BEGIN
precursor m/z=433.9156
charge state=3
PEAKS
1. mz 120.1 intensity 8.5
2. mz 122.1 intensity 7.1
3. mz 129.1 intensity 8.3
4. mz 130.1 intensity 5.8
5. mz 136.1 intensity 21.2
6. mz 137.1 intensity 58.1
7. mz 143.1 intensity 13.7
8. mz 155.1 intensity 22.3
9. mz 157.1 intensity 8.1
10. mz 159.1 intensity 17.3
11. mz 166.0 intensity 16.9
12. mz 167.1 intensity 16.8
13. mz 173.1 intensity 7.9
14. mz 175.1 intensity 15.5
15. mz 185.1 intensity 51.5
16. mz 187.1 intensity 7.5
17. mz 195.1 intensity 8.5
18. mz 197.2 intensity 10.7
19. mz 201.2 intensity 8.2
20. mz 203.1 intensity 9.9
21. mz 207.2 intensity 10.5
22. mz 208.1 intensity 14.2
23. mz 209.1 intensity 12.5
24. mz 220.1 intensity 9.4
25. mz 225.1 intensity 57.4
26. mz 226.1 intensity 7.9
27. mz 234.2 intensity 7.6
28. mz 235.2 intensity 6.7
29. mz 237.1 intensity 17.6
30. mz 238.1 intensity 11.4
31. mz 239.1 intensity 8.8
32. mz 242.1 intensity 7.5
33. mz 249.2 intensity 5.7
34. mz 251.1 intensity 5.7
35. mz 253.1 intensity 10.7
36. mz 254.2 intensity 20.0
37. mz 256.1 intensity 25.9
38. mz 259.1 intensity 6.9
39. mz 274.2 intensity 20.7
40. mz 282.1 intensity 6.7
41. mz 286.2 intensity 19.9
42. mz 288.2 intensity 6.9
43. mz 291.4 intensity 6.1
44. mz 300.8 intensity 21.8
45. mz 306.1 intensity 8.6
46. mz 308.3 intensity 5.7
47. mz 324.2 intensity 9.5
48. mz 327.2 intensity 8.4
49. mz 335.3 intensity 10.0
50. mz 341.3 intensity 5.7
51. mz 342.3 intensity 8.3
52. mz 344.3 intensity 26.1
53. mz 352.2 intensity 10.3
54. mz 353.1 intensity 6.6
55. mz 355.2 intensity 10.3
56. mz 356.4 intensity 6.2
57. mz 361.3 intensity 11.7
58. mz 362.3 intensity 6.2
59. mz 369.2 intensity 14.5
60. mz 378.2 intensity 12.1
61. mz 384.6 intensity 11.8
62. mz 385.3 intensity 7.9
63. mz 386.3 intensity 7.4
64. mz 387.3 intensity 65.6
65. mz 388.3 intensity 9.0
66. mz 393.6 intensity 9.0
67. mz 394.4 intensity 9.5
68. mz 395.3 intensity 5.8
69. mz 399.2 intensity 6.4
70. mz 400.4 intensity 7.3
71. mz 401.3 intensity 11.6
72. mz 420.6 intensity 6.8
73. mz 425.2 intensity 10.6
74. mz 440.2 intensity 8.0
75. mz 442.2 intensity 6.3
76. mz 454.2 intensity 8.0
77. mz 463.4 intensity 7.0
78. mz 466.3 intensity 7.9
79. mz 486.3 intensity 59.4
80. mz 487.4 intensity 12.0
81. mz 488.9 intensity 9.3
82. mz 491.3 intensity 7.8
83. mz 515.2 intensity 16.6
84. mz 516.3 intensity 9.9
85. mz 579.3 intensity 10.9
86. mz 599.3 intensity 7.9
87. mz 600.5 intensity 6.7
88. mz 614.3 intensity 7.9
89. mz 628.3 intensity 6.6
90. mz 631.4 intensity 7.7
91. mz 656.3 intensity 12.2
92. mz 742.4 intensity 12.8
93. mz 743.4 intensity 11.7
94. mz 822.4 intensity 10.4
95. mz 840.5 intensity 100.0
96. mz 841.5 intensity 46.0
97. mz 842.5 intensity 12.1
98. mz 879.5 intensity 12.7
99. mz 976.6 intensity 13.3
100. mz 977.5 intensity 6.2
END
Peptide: VSHK[Label:13C(6)15N(2)]PSGLVMAR[Label:13C(6)15N(4)]
Match confidence: 99%
Calculated monoisotopic mass: 1298.7248 Da; Mass error: +0.1 ppm; Explained intensity: 34%; Bonds covered: 9 of 11; From protein: Dual specificity mitogen-activated protein kinase kinase 1 (MAP2K1, Q02750); Taxon: Homo sapiens; Order not shown by the fragments: V1-S2, P5-S6
Ion assignments: 159.1: a2, 185.1: y1, 187.1: b2, 256.1: y2, 306.1: b3-H2O, 324.2: b3, 369.2: y3-H2O, 387.3: y3, 388.3: y3 isotope, 442.2: b4-H2O, 486.3: y4, 487.4: y4 isotope, 488.9: y9 2+, 599.3: y5, 656.3: y6, 840.5: y8, 841.5: y8 isotope, 976.6: y9, 977.5: y9 isotope

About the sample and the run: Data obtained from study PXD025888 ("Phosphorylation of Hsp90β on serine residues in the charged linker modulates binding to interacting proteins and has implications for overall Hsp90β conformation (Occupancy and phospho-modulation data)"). The biological source of the sample is Homo sapiens. For these measurements the instrument was Orbitrap Fusion. MS2 resolution: low (0.5 m/z tolerance).